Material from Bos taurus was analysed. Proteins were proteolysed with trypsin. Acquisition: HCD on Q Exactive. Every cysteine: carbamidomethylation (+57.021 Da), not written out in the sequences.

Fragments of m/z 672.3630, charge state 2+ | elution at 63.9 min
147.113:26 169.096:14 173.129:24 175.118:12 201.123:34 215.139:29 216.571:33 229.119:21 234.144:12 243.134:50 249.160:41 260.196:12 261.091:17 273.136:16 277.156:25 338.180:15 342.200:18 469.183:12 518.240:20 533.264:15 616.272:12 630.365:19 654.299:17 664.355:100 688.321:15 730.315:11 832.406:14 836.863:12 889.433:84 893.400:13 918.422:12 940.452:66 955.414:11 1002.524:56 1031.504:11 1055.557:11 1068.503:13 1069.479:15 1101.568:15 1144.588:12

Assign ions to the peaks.
175.12: y1 +R, 630.37: y6, 832.41: y8 +SD, 889.43: y9 +G, 1002.52: y10 +L, 243.13: b2 +EL, 342.20: b3 +V, 215.14: a2

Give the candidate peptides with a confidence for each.
  ELVLGSDALSSPR, probability 0.98

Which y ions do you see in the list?
y1, y6, y8, y9 and y10.

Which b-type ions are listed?
b2 and b3.